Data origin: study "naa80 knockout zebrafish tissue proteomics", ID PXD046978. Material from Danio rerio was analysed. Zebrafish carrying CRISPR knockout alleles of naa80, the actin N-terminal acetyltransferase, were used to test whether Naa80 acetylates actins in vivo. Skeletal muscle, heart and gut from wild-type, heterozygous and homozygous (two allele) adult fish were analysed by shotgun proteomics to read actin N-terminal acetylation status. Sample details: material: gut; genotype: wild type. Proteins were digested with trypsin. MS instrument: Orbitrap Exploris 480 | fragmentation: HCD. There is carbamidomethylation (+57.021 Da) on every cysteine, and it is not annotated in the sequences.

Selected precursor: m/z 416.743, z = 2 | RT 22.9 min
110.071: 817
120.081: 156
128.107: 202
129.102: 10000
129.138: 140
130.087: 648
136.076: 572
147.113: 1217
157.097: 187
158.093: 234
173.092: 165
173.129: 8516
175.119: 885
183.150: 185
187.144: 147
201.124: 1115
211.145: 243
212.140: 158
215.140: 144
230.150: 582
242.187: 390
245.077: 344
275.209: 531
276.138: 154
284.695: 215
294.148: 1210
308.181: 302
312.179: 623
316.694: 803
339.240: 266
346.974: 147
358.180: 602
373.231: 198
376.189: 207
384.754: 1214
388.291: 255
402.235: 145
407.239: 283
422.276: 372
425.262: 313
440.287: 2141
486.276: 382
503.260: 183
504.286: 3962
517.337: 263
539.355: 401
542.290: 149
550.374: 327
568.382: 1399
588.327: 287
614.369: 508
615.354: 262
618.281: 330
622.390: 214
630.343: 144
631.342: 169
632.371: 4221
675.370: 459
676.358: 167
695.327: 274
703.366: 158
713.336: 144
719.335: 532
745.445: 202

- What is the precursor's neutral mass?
  Multiplying (m/z − 1.00728) by 2 gives a neutral mass of 831.471 Da.

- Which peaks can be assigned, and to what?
  129.102,y(1)-H2O
130.087,y(1)-NH3
147.113,y(1)
173.129,a(2)
201.124,b(2)
275.209,y(2)
373.231,y(6)(2+)
388.291,y(3)
517.337,y(4)
632.371,y(5)
745.445,y(6)

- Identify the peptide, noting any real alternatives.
  SIDEIKK (95%)

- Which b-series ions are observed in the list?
  b2.

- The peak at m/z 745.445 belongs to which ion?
  Identity of m/z 745.445: y(6) - the last 6 residues (IDEIKK), charge 1+.

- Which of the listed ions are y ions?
  y1, y2, y3, y4, y5 and y6.

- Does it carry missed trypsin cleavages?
  1 missed, following K6.